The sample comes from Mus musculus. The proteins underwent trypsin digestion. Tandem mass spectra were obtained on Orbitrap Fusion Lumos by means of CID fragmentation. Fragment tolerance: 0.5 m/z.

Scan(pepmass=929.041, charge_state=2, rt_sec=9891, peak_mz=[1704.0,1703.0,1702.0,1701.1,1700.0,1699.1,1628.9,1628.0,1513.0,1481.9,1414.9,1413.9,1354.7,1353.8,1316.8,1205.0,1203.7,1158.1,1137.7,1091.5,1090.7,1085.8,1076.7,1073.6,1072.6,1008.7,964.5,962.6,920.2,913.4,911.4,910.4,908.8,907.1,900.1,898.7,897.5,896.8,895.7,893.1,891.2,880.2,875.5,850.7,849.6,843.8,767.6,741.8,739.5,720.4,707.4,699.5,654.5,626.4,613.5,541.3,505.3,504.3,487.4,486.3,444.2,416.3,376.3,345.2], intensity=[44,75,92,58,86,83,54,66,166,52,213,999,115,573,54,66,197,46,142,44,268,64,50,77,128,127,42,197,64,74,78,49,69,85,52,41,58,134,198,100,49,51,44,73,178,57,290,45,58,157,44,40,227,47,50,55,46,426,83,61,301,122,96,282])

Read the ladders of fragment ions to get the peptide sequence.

Neutral precursor mass: 1856.067 Da, from m/z 929.041 at charge 2+.

y series, read from the C-terminus, starting from water plus a proton (19.018):
y1 376.3: +357.3 = K(+229.16)
y2 504.3: +128.0 = Q
y4 720.4: +216.1 = a gap (could be D + T, or E + S, in either order)
y5 849.6: +129.2 = E
y6 962.6: +113.0 = L/I
y7 1090.7: +128.1 = Q
y8 1203.7: +113.0 = L/I
y9 1316.8: +113.1 = L/I
y10 1413.9: +97.1 = P
y11 1513.0: +99.1 = V
Mass difference, last y ion to MH+: 344.1 = D with the terminal +229.16

b ladder, starting at 1.007 for a proton, read from the N-terminus:
b1 345.2: +344.2 = D with the terminal +229.16
b2 444.2: +99.0 = V
b3 541.3: +97.1 = P
b4 654.5: +113.2 = L/I
b5 767.6: +113.1 = L/I
b6 895.7: +128.1 = Q
b7 1008.7: +113.0 = L/I
b8 1137.7: +129.0 = E
b10 1353.8: +216.1 = a gap (could be D + T, or E + S, in either order)
b11 1481.9: +128.1 = Q
Going from the last b ion to the whole peptide (MH+ minus water): 357.2 = K(+229.16)

The steps fix [TMT6plex]-DVPLLQLE[216.1]QK[TMT6plex], where a mass stands for residues that they leave open. L = Leu or Ile.

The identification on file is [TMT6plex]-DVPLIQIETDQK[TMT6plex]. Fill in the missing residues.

The gap of 216.1 is TD, calculated 216.075.
Its calculated mass is 1856.066 Da, and the precursor gives 1856.067.

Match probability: 99%
Fragment ions: 345.2 is b1, 376.3 is y1, 416.3 is a2, 444.2 is b2, 486.3 is y2-H2O, 487.4 is y2-NH3, 504.3 is y2, 505.3 is y2+i, 541.3 is b3, 626.4 is a4, 654.5 is b4, 720.4 is y4, 739.5 is a5, 767.6 is b5, 849.6 is y5, 850.7 is y5+i, 895.7 is b6, 896.8 is b6+i, 920.2 is precursor-H2O^2, 962.6 is y6, 1008.7 is b7, 1072.6 is y7-H2O, 1090.7 is y7, 1137.7 is b8, 1203.7 is y8, 1316.8 is y9, 1353.8 is b10, 1354.7 is b10+i, 1413.9 is y10, 1414.9 is y10+i, 1481.9 is b11, 1513.0 is y11